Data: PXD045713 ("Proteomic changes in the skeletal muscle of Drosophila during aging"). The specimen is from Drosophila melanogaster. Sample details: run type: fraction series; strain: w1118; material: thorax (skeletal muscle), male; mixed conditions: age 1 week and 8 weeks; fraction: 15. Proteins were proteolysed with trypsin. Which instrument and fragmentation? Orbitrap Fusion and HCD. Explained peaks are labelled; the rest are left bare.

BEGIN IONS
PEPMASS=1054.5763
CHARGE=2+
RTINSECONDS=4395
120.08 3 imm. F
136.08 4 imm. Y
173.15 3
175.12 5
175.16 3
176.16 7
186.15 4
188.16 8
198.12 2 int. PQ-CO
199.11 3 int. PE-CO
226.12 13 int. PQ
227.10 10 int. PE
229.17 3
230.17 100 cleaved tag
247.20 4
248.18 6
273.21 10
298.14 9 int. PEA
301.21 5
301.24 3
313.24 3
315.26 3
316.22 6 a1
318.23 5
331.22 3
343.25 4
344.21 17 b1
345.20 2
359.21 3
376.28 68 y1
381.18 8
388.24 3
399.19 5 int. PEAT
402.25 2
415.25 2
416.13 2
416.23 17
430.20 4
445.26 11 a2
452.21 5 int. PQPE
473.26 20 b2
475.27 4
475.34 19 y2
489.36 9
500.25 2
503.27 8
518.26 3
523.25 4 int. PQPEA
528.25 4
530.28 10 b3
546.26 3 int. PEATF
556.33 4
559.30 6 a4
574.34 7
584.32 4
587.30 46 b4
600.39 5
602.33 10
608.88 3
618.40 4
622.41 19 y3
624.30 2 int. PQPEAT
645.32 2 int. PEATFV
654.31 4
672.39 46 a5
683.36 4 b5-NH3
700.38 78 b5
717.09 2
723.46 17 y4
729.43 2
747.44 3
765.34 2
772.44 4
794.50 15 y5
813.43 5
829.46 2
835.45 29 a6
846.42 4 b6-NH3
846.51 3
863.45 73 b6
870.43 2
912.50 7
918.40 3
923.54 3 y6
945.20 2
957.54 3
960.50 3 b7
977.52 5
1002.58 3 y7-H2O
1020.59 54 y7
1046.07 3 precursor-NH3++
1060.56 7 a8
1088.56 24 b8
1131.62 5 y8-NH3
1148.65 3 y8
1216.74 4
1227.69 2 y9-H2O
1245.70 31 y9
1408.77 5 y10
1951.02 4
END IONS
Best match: (+229.16)-NEGGLYPQPEATFVK(+229.16)
Certainty: secure
Mods: a TMT 6/10/11-plex tag on the N-terminus and a TMT 6/10/11-plex tag on K15
Share of listed intensity explained: 76%
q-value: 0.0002
Protein: FACT complex subunit spt16 (dre4, Q8IRG6)
Protein positions: 588-602
Stretches of unproven order: none